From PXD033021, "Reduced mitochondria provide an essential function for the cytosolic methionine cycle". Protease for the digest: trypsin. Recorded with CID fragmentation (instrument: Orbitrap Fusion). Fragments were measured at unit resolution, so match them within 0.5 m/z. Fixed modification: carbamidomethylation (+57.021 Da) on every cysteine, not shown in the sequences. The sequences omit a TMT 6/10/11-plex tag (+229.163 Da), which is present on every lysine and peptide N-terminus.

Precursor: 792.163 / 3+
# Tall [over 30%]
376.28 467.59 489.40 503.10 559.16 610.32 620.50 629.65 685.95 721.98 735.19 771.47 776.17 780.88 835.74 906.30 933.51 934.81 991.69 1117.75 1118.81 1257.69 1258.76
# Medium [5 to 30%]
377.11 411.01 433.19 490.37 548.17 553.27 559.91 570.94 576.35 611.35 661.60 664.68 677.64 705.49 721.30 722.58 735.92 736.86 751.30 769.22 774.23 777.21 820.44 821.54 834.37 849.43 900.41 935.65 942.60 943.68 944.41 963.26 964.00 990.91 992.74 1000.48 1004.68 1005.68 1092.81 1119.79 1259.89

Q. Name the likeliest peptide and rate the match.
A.
#1 GPILPIIALPNLVEESIK [almost certain]

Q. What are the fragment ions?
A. y1 376.28 | y2 489.40 | y3 576.35 | y4 705.49 | y5 834.37 | y6 933.51 | y9 1257.69 | y9^2+ 629.65 | y10^2+ 685.95 | b4 610.32 | b6 820.44 | b8 1004.68 | b9 1117.75 | b9^2+ 559.16 | b13^2+ 771.47 | b14^2+ 835.74 | b16^2+ 943.68 | y11^2+ or b12^2+ 721.30 | y1 isotope 377.11 | y2 isotope 490.37 | b4 isotope 611.35 | b6 isotope 821.54 | b8 isotope 1005.68 | y9 isotope 1258.76

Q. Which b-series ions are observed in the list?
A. b4, b6, b8, b9, b13, b14 and b16.

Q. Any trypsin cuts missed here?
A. None were missed.

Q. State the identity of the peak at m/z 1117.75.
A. m/z 1117.75 is due to b9, that is, the first 9 residues (GPILPIIAL), charge 1+.

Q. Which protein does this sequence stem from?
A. Aldehyde dehydrogenase (PAPYR_6856, A0ABQ8UEA7), residues 464 to 481.